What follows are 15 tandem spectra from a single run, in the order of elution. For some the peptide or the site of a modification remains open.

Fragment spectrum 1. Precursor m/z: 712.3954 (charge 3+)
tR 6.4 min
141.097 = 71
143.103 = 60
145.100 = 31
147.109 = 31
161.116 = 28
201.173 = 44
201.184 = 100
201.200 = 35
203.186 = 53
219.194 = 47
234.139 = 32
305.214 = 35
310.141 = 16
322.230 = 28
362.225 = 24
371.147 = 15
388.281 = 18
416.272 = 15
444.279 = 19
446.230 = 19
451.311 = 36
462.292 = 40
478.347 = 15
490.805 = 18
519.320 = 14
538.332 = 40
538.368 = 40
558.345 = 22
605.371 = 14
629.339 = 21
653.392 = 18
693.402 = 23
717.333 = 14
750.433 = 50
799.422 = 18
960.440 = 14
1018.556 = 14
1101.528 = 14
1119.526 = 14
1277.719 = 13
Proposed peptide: (itraq8)-K(itraq8)ADGYNQPDSK(itraq8) (more likely than not, 70%)
Neutral mass: 2134.164 Da
Peaks accounted for: cleaved tag (305.21), y1 (451.31), b3^2 (462.29), b4^2 (490.81), y4 (750.43), b9^2 (799.42)

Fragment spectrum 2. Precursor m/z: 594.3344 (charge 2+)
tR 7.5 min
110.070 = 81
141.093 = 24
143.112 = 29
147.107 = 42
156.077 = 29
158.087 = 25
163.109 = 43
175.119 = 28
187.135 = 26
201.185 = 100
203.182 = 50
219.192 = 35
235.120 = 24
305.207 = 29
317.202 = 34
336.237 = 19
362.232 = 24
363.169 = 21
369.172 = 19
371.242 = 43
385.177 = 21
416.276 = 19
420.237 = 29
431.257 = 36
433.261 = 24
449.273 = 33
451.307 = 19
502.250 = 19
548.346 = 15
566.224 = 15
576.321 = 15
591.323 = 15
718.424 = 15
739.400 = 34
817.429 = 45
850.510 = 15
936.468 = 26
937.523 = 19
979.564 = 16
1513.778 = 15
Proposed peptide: (itraq8)-GSVPGDPVR (less likely, 35%)
Neutral mass: 1186.654 Da
Peaks accounted for: y1 (175.12), y4-17^2 (235.12), b1 (362.23), y3 (371.24), b2-18 (431.26), b2 (449.27), y7 (739.40), b6 (817.43)

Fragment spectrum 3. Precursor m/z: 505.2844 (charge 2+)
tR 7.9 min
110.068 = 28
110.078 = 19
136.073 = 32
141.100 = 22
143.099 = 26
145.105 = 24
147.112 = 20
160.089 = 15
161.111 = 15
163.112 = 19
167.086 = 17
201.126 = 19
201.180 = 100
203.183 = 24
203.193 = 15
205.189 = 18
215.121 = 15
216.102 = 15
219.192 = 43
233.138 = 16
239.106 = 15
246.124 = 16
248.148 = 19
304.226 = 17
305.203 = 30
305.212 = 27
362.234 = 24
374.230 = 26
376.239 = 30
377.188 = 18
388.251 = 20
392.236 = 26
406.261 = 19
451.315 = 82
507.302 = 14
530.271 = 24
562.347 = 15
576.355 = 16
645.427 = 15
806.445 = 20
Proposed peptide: no confident match
Neutral mass: 1008.554 Da

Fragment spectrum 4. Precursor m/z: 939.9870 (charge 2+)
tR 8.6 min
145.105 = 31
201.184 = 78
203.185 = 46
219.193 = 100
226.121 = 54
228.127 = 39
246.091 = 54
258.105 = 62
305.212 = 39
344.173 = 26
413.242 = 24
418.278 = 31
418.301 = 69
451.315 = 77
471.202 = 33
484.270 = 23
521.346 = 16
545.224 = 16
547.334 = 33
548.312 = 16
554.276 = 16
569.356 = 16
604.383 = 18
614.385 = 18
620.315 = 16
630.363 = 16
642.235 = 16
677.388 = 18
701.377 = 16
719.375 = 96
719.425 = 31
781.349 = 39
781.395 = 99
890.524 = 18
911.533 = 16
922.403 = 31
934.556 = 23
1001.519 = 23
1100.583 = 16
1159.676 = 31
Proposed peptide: unknown
Neutral mass: 1877.959 Da

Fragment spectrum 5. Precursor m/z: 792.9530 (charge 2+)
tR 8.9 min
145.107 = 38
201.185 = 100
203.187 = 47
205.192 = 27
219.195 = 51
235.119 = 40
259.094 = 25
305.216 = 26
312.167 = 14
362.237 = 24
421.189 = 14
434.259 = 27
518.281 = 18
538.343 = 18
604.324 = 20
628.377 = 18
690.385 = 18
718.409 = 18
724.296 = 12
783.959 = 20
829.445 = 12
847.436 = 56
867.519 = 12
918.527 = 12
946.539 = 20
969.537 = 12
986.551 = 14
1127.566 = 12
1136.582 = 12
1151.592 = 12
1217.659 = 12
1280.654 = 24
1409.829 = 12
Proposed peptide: (itraq8)-GLNEEVTSK(itraq8) (less likely, 35%)
Neutral mass: 1583.891 Da
Peaks accounted for: cleaved tag (305.22), b1 (362.24), y5^2 (434.26), y2 (538.34), b4 (718.41), p-18^2 (783.96), b5-18 (829.45), b5 (847.44), y5 (867.52)

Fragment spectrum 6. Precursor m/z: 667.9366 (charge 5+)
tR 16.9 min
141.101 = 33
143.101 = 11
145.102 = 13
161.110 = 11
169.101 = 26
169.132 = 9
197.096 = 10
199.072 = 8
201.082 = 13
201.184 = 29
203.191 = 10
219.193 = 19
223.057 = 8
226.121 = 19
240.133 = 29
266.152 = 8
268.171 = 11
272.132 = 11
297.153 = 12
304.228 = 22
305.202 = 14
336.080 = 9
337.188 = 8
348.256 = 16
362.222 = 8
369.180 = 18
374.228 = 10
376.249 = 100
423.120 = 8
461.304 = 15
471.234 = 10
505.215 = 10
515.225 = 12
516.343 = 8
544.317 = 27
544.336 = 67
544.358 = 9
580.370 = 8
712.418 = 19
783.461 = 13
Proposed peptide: no peptide assigned
Neutral mass: 3334.647 Da

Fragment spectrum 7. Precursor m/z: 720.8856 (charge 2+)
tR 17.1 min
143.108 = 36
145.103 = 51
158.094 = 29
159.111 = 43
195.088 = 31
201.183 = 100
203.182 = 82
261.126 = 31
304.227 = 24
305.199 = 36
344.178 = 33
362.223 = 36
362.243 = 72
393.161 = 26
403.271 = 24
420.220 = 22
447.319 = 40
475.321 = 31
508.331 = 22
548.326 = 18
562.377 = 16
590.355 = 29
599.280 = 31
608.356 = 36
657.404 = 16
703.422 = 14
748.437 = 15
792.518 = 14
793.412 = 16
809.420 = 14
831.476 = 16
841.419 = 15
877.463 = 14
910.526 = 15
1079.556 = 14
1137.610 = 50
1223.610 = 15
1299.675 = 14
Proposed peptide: unidentified
Neutral mass: 1439.757 Da

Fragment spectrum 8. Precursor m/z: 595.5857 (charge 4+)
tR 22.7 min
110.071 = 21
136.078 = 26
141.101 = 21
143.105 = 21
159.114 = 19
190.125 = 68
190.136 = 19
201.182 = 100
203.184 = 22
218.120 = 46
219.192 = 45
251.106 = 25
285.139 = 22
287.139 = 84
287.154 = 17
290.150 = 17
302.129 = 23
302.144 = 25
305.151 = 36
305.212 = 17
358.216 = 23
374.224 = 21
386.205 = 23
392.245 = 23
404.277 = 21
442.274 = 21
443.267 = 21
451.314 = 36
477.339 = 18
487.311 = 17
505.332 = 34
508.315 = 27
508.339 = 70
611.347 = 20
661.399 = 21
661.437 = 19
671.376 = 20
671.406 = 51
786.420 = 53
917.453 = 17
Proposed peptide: (itraq8)-SLVGFGPPVPAK(itraq8)DTETR (less likely, 20%); (itraq8)-NLRNLGADDAGRAYTLLIE (less likely, 20%)
The fragments do not clearly separate these candidates.
Neutral mass: 2378.314 Da
Peaks accounted for for the first candidate: y5-18^2 (302.14), cleaved tag (305.21), b1 (392.25), a2 (477.34), b2-18 (487.31), b2 (505.33), y8^2 (611.35)

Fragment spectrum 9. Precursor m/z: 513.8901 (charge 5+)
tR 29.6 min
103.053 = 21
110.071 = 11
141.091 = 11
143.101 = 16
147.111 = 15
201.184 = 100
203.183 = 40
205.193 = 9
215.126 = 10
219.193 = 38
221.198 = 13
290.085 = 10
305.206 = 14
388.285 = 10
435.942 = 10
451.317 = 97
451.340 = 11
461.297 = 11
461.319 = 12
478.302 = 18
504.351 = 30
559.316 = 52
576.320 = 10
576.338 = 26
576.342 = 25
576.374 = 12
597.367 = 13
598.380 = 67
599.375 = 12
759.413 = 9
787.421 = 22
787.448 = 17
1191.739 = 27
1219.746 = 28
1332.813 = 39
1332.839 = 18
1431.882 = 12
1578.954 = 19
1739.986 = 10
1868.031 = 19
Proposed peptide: (itraq8)-SALVEIC(cam)SNETVAVSSYK(itraq8) (less likely, 25%); (itraq8)-GK(itraq8)EAASELSQVSSTMK(itraq8) (less likely, 15%)
The fragments do not clearly separate these candidates.
Neutral mass: 2564.414 Da
Peaks accounted for for the first candidate: y1 (451.32), b3 (576.37)

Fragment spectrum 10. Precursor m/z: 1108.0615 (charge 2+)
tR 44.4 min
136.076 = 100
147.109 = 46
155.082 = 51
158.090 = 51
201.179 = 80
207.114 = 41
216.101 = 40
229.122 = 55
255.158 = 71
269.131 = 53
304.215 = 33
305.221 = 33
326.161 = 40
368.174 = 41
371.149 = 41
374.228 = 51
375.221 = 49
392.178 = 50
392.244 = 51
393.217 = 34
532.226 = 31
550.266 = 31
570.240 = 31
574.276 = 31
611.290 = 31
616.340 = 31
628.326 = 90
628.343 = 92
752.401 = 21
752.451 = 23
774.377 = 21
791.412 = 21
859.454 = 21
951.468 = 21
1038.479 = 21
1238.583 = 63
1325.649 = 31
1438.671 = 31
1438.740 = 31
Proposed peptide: no confident match
Neutral mass: 2214.108 Da

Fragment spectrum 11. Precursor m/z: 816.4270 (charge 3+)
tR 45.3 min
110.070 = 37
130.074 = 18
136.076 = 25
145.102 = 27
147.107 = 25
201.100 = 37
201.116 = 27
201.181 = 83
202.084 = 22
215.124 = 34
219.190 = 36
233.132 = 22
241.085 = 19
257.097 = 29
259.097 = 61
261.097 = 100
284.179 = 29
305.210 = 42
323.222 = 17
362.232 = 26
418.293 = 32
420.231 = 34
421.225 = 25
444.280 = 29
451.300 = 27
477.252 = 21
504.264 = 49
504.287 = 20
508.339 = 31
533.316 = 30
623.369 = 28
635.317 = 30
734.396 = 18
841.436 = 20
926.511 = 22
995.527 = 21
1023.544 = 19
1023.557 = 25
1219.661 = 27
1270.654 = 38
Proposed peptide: unknown
Neutral mass: 2446.259 Da

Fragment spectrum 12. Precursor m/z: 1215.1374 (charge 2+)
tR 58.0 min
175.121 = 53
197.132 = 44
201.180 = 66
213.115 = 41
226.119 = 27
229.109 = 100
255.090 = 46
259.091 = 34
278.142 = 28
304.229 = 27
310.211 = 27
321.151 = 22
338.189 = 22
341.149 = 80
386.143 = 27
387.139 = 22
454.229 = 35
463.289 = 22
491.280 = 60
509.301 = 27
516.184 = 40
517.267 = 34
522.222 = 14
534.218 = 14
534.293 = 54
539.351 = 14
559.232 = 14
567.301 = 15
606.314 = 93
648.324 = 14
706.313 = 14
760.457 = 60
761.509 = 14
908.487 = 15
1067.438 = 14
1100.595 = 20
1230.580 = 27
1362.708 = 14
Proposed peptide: unidentified
Neutral mass: 2428.260 Da

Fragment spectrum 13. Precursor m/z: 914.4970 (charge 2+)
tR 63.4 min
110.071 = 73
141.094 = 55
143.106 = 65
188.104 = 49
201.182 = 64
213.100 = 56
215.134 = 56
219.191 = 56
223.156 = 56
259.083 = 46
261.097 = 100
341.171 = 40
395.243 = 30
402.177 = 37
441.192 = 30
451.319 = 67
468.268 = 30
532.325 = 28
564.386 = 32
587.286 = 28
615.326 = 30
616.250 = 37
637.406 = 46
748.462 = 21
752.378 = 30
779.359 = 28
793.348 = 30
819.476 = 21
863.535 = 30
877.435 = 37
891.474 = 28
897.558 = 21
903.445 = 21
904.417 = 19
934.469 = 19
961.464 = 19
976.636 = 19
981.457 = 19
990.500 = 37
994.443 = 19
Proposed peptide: no reliable match
Neutral mass: 1826.979 Da

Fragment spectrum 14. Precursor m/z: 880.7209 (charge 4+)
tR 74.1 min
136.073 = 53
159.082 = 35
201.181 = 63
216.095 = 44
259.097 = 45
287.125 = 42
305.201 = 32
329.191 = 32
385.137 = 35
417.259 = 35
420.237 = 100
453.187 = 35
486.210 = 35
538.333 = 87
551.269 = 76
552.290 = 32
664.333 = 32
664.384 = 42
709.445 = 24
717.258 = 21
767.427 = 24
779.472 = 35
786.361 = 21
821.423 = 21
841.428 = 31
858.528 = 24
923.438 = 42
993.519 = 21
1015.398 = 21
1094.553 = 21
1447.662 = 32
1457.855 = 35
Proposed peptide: unknown
Neutral mass: 3518.854 Da

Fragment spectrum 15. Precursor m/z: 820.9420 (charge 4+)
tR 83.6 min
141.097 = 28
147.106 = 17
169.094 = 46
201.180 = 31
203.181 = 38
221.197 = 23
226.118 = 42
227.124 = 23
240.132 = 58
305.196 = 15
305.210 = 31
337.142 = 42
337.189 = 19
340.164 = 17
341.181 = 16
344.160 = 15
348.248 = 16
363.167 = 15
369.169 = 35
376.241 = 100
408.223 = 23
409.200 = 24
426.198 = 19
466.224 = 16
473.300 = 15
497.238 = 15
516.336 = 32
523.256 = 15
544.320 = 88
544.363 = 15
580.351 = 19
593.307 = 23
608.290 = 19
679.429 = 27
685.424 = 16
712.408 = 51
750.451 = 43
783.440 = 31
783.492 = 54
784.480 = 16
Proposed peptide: unassigned
Neutral mass: 3279.739 Da

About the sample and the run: The analysed material came from Rattus norvegicus. The sample: strain: Sprague-Dawley; material: whole brain tissue; time: 24 h after surgery; mixed groups: cecal ligation and puncture sepsis and sham surgery. Digest: trypsin. Run on TripleTOF 5600.